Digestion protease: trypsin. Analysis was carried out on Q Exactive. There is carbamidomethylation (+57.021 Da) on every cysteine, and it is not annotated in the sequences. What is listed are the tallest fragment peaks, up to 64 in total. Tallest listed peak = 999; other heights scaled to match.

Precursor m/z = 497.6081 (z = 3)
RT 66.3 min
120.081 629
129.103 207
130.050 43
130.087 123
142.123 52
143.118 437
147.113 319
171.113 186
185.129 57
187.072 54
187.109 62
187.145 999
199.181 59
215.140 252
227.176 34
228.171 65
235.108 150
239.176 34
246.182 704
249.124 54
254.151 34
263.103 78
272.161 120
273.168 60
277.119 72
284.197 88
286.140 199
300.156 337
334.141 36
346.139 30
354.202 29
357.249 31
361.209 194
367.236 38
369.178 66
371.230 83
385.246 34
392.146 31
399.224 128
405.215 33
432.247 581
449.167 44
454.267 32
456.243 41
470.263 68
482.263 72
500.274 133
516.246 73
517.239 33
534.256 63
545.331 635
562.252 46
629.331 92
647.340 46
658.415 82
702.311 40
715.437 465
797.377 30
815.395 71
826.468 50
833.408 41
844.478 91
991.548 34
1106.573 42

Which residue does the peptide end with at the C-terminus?
Lysine, symbol K.

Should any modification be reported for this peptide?
No, none.

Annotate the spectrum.
147.113 (y_1+ +K); 246.182 (y_2+ +V); 361.209 (y_3+ +D); 432.247 (y_4+ +A); 545.331 (y_5+ +I); 273.168 (y_5++); 658.415 (y_6+ +L); 715.437 (y_7+ +G); 844.478 (y_8+ +E); 991.548 (y_9+ +F); 1106.573 (y_10+ +D); 215.140 (b_2+ +TI); 272.161 (b_3+ +G); 385.246 (b_4+ +L); 500.274 (b_5+ +D); 647.340 (b_6+ +F); 833.408 (b_8+ +EG); 129.103 (y_1-H2O+); 130.087 (y_1-NH3+); 228.171 (y_2-H2O+); 826.468 (y_8-H2O+); 254.151 (b_3-H2O+); 367.236 (b_4-H2O+); 482.263 (b_5-H2O+); 629.331 (b_6-H2O+); 815.395 (b_8-H2O+); 187.145 (a_2+); 357.249 (a_4+); 143.118 (int(IG-CO)); 171.113 (int(IG)); 185.129 (int(IA)); 187.072 (int(EG)); 199.181 (int(LI-CO)); 227.176 (int(LI)); 235.108 (int(DF-CO)); 249.124 (int(FE-CO)); 263.103 (int(DF)); 277.119 (int(FE)); 284.197 (int(IGL)); 286.140 (int(GLD)); 300.156 (int(EGL)); 334.141 (int(FEG)); 392.146 (int(DFE)); 399.224 (int(IGLD)); 449.167 (int(DFEG)); 120.081 (immonium F)

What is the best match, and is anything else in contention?
TIGLDFEGLIADVK
ID confidence: 0.99

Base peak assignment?
The annotation at m/z 187.145 is a_2+, which stands for the first 2 residues (TI), charge 1+, minus CO.

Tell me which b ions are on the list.
b2, b3, b4, b5, b6 and b8.

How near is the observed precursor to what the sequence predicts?
Calculation gives m/z 497.6082, hence an error of -0.2 ppm.

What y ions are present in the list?
y1, y2, y3, y4, y5, y6, y7, y8, y9 and y10.